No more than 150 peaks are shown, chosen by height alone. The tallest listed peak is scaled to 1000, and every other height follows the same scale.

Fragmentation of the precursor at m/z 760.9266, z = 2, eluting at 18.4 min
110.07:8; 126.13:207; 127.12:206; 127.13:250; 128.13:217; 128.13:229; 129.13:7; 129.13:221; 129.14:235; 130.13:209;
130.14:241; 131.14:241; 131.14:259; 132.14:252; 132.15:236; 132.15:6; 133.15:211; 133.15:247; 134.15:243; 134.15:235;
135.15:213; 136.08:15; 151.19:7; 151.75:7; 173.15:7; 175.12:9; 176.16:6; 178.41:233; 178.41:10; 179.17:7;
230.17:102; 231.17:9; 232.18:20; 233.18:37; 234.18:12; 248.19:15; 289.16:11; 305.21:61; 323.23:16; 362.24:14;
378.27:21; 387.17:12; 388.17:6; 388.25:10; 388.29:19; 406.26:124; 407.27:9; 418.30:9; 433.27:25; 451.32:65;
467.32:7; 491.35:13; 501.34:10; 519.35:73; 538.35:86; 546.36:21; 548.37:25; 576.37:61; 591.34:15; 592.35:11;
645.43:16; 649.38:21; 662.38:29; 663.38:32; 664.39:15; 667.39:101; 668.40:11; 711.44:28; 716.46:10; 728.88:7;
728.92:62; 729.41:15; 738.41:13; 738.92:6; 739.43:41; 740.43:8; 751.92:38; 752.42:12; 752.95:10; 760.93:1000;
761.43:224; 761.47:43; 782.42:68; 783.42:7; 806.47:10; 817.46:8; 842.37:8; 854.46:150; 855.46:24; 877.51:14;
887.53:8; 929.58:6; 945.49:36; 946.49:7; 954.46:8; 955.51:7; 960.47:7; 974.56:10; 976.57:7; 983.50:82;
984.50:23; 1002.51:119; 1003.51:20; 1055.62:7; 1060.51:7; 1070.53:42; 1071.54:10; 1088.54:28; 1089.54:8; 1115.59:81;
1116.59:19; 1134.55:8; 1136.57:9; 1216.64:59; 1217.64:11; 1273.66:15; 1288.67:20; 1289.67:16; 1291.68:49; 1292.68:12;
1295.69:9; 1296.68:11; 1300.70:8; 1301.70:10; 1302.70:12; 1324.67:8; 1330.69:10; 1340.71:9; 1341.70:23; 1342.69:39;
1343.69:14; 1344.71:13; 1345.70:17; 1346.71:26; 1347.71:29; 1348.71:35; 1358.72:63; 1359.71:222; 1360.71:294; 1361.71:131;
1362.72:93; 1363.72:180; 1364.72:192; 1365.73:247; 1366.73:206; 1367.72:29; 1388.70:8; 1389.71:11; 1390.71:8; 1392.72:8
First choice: (+304.21)-TLGYDESK(+304.21)
Assignment confidence: 0.99
Mods: a TMTpro tag on the N-terminus and a TMTpro tag on K8
Monoisotopic mass: 1519.8379 Da
Precursor error: +0.5 ppm
Explained intensity: 68%
Bond coverage: 7 of 7
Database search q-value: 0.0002
Protein's organism: Homo sapiens
Explained peaks:
126.13  reporter ion
127.12  reporter ion
127.13  reporter ion
128.13  reporter ion
128.13  reporter ion
129.13  reporter ion
129.13  reporter ion
129.14  reporter ion
130.13  reporter ion
130.14  reporter ion
131.14  reporter ion
131.14  reporter ion
132.14  reporter ion
132.15  reporter ion
132.15  reporter ion
133.15  reporter ion
133.15  reporter ion
134.15  reporter ion
134.15  reporter ion
135.15  reporter ion
136.08  imm(Y)
305.21  cleaved tag
378.27  a1
406.26  b1
407.27  b1 M+1
451.32  y1
491.35  a2
501.34  b2-H2O
519.35  b2
538.35  y2
548.37  a3
576.37  b3
649.38  y3-H2O
667.39  y3
668.40  y3 M+1
711.44  a4
739.43  b4
740.43  b4 M+1
751.92  precursor-H2O^2
752.42  precursor-H2O^2 M+1
760.93  precursor^2
761.43  precursor^2 M+1
782.42  y4
783.42  y4 M+1
854.46  b5
855.46  b5 M+1
945.49  y5
946.49  y5 M+1
955.51  a6
983.50  b6
984.50  b6 M+1
1002.51  y6
1003.51  y6 M+1
1070.53  b7
1071.54  b7 M+1
1115.59  y7
1116.59  y7 M+1

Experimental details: Species of origin: Homo sapiens. Cleaved with trypsin. Fragmentation: HCD; instrument: Orbitrap Fusion Lumos.